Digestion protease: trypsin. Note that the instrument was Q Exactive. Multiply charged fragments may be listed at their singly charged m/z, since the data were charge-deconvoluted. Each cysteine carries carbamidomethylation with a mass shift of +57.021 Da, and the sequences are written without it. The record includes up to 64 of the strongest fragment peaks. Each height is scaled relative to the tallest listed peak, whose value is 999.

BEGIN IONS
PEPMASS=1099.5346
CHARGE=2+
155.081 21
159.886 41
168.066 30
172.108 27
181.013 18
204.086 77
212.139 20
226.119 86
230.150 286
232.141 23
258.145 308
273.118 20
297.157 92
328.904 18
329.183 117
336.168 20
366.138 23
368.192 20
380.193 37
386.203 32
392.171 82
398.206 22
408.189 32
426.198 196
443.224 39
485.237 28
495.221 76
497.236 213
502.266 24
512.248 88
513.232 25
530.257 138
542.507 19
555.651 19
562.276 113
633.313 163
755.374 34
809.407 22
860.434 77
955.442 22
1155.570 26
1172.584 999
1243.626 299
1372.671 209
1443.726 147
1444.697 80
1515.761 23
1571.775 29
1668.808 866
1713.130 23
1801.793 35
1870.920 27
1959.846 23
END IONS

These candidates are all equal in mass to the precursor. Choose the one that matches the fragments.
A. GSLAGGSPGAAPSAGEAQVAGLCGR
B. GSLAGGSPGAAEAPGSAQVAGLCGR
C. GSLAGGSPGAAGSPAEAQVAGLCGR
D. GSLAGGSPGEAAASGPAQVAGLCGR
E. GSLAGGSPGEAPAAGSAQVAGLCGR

It's B: GSLAGGSPGAAEAPGSAQVAGLCGR.

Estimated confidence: 0.99
Ions assigned: y2 = 232.141; y3 = 392.171; y5 = 562.276; y6 = 633.313; y8 = 860.434; y12 = 1172.584; y13 = 1243.626; y14 = 1372.671; y17 = 1571.775; y18 = 1668.808; b3 = 258.145; b4 = 329.183; b5 = 386.203; b6 = 443.224; b7 = 530.257; b10 = 755.374; b12 = 955.442; y12-17 = 1155.570; b5-18 = 368.192; b7-18 = 512.248; a3 = 230.150; a7 = 502.266; int(PG) = 155.081; int(PGA) = 226.119; int(AGGS) = 273.118; int(PGAA) = 297.157; int(PGAAE) = 426.198; int(PGAAEA) = 497.236